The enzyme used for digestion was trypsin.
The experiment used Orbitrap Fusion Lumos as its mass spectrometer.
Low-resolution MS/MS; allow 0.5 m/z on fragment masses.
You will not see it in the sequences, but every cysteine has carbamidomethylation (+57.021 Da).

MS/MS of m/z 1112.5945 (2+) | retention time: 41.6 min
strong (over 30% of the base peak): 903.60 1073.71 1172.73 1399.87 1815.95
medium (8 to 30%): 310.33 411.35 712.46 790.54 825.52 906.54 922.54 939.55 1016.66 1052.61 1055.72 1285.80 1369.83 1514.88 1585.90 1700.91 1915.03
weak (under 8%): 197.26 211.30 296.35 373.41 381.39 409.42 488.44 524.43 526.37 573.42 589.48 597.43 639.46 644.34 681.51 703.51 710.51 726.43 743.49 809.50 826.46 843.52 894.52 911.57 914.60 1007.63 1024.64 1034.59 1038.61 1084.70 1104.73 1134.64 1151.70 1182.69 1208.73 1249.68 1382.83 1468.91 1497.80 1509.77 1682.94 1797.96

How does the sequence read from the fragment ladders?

Taking the precursor at m/z 1112.5945 with its charge of 2+, we get a neutral mass of 2223.174 Da.

y ions: C-terminus first, starting mass water plus a proton (19.018):
y ion 373.41: +354.39 = an unread stretch
y ion 488.44: +115.03 = D
y ion 589.48: +101.04 = T
y ion 703.51: +114.03 = N
y ion 790.54: +87.03 = S
y ion 903.60: +113.06 = L/I
y ion 1016.66: +113.06 = L/I
y ion 1073.71: +57.05 = G
y ion 1172.73: +99.02 = V
y ion 1285.80: +113.07 = L/I
y ion 1399.87: +114.07 = N
y ion 1514.88: +115.01 = D
y ion 1585.90: +71.02 = A
y ion 1700.91: +115.01 = D
y ion 1815.95: +115.04 = D
y ion 1915.03: +99.08 = V
Spacing between the final y ion and MH+: 309.15 = an unread stretch

In the b series, reading runs from the N-terminus and begins at a proton (1.007):
b2 211.30: +210.29 = a gap that fits L/I + P (order open)
b3 310.33: +99.03 = V
b4 409.42: +99.09 = V
b5 524.43: +115.01 = D
b6 639.46: +115.03 = D
b7 710.51: +71.05 = A
b8 825.52: +115.01 = D
b9 939.55: +114.03 = N
b10 1052.61: +113.06 = L/I
b11 1151.70: +99.09 = V
b12 1208.73: +57.03 = G

What the steps support is <210.29>VVDDADNLVGLLSNTD<354.39>; they leave the rest open. L = Leu or Ile.

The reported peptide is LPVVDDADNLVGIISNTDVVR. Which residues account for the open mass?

Gap 210.29 -> LP (210.137)
Gap 354.39 -> VVR (354.238)
The peptide's calculated mass is 2223.175 Da.

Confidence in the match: 99%
Peak assignments: 211.30 = b2, 310.33 = b3, 373.41 = y3, 381.39 = a4, 409.42 = b4, 488.44 = y4, 524.43 = b5, 589.48 = y5, 639.46 = b6, 703.51 = y6, 710.51 = b7, 790.54 = y7, 825.52 = b8, 826.46 = b8 isotope, 903.60 = y8, 911.57 = a9, 922.54 = b9-NH3, 939.55 = b9, 1007.63 = y19++, 1016.66 = y9, 1024.64 = a10, 1034.59 = b10-H2O, 1052.61 = b10, 1055.72 = y10-H2O, 1073.71 = y10, 1134.64 = b11-NH3, 1151.70 = b11, 1172.73 = y11, 1208.73 = b12, 1285.80 = y12, 1382.83 = y13-NH3, 1399.87 = y13, 1497.80 = y14-NH3, 1514.88 = y14, 1585.90 = y15, 1682.94 = y16-H2O, 1700.91 = y16, 1797.96 = y17-H2O, 1815.95 = y17, 1915.03 = y18